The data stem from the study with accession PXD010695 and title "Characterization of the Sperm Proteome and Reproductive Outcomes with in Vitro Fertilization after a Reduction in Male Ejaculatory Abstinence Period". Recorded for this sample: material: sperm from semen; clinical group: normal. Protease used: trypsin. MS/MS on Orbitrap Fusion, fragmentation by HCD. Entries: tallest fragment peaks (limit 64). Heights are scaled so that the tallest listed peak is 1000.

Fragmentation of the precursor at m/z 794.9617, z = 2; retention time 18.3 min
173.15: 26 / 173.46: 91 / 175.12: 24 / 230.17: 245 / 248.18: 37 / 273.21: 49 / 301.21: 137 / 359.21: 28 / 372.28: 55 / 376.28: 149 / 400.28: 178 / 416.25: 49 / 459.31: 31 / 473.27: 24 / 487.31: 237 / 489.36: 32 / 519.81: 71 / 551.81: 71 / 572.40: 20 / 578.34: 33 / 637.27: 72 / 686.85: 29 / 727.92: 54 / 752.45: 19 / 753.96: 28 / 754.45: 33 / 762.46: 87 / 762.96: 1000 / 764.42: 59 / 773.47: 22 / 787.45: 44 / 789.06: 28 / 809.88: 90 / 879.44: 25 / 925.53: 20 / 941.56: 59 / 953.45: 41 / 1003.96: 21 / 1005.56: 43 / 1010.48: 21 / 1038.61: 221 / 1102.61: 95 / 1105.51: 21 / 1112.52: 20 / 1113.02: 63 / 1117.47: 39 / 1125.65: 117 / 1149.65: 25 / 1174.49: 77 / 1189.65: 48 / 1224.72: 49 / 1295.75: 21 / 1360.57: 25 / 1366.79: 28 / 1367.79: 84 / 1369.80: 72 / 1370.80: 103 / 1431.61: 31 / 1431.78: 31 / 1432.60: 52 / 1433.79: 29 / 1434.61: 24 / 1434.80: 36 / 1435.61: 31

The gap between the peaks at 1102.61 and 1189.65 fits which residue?
Measured gap 87.04 versus residue mass 87.03: a match to serine (S).

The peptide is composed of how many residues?
11 residues.

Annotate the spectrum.
  376.28 y_1
  489.36 y_2
  1005.56 y_7
  1102.61 y_8
  551.81 y_8++
  1189.65 y_9
  301.21 b_1
  400.28 b_2
  487.31 b_3
  752.45 b_6
  572.40 y_3-CH4SO
  773.47 y_5-CH4SO
  941.56 y_7-CH4SO
  1038.61 y_8-CH4SO
  519.81 y_8-CH4SO++
  1125.65 y_9-CH4SO
  1224.72 y_10-CH4SO
  1149.65 b_10-CH4SO
  273.21 a_1
  372.28 a_2
  459.31 a_3
  762.96 prec-CH4SO++
  230.17 cleaved tag

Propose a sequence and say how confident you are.
(+229.16)-AVSPPASNM(+15.99)LK(+229.16)
Estimated confidence: 99%

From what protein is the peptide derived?
Cysteine-rich secretory protein 2 (CRISP2, P16562), residues 50 to 60.

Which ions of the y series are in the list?
y1, y2, y7, y8 and y9.